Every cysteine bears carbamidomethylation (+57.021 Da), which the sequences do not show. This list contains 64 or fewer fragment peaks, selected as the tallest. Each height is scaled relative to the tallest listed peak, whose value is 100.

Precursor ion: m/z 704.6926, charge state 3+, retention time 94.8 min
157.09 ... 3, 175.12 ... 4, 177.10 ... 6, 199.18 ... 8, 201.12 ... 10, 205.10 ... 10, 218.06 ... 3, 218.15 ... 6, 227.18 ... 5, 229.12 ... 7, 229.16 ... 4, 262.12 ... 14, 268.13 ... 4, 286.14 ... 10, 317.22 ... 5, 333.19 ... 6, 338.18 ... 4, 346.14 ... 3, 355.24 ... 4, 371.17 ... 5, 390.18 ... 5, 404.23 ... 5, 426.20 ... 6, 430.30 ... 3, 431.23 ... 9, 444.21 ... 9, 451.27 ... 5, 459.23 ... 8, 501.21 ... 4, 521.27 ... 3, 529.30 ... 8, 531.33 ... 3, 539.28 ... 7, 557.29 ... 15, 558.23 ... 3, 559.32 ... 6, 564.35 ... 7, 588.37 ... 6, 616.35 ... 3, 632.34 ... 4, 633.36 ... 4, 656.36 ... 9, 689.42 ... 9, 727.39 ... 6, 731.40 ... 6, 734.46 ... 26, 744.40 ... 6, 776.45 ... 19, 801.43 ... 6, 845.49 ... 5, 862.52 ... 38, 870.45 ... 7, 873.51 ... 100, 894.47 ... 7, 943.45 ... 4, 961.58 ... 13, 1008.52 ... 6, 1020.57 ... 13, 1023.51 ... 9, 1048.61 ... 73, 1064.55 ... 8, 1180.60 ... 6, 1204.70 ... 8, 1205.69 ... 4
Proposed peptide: LIQGFGQGCMFPSTSALVAK (favoured); else IIQGFGQGCMFPSTSALVAK (outside chance)
These differ only by I and L, which have the same mass.
Fragment annotation for the leading candidate: 199.18 -> a2 | 201.12 -> y2-NH3 | 218.15 -> y2 | 227.18 -> b2 | 268.13 -> int. PST-H2O | 286.14 -> int. PST | 317.22 -> y3 | 355.24 -> b3 | 390.18 -> int. QGFG | 430.30 -> y4 | 444.21 -> int. PSTSA | 531.33 -> a5 | 557.29 -> int. PSTSAL | 559.32 -> b5 | 588.37 -> y6 | 616.35 -> b6 | 689.42 -> y7 | 744.40 -> b7 | 776.45 -> y8 | 801.43 -> b8 | 873.51 -> y9 | 943.45 -> y18++ | 1020.57 -> y10
Likely interfering peptide: GFGVSVQGIIIYR, charge 2, m/z 704.90; its peaks: 175.12 -> y1 | 205.10 -> b2 | 262.12 -> b3 | 338.18 -> y2 | 451.27 -> y3 | 564.35 -> y4 | 734.46 -> y6 | 862.52 -> y7 | 961.58 -> y8 | 1048.61 -> y9 | 1204.70 -> y11

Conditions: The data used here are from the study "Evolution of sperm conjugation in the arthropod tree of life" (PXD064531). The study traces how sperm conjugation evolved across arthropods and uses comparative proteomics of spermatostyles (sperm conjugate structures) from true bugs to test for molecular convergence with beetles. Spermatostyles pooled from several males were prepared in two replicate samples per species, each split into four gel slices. Experimental condition: organism: Cuerna striata; material: spermatostyles (pooled from several males); extract: SDS-PAGE gel slice, in-gel tryptic digest; fraction: gel slice 2. Proteolysis was carried out with trypsin. The instrument was Orbitrap Fusion Lumos.